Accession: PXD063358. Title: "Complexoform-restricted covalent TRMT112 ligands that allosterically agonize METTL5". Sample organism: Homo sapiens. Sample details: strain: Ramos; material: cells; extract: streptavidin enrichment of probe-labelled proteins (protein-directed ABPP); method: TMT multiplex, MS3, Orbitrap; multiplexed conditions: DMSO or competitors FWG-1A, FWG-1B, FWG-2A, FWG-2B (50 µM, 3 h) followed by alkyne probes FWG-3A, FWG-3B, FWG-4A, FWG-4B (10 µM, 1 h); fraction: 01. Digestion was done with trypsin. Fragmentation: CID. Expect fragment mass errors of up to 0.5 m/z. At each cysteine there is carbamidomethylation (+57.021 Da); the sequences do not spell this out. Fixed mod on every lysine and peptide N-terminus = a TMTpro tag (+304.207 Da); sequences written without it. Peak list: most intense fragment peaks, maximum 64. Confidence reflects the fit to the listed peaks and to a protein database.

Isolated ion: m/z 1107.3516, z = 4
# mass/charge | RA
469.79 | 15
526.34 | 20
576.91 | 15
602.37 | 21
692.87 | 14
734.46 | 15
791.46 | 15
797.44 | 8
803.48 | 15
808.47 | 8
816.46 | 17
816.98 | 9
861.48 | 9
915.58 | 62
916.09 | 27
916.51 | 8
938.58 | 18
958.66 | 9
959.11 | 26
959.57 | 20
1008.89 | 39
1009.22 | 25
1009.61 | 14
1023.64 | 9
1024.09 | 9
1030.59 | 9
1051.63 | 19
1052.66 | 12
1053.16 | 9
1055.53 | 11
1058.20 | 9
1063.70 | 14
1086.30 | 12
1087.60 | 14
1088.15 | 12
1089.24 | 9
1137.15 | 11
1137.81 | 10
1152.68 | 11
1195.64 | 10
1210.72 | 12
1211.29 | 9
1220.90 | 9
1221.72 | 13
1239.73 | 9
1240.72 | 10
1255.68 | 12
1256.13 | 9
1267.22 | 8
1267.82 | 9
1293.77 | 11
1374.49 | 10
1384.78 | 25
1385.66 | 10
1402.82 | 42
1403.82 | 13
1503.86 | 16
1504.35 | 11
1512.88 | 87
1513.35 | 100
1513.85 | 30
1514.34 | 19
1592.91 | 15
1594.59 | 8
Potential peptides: {"TATVNFITSYPGSSYIFVQESPTPQIKPEYLALR": "99%"}
PTMs: only the fixed ones; Chemical formula: C193[13C]14H319N43[15N]4O59; Mass error: +0.4 ppm; Bonds covered: 14 of 33; Observed mass: 4425.377 Da; Order not fixed by the main ion series: T1-N5, P11-Y15, Q19-E20, P22-I26, P28-R34
Explained peaks: b5 (791.46), y7 (861.48), y13^2 (915.58), b6 (938.58), y14^2 (959.11), y24^3 (1008.89), y15^2 or a7 (1023.64), b7 (1051.63), b7 iso1 (1052.66), y16^2 (1087.60), y17^2 (1137.15), b8 (1152.68), y18^2 (1210.72), b9-H2O (1221.72), b9 (1239.73), b20^2 (1255.68), y19^2 (1267.22), y8 (1293.77), b10-H2O (1384.78), b10-H2O iso1 (1385.66), b10 (1402.82), b10 iso1 (1403.82), y24^2 (1512.88), y25^2 (1594.59)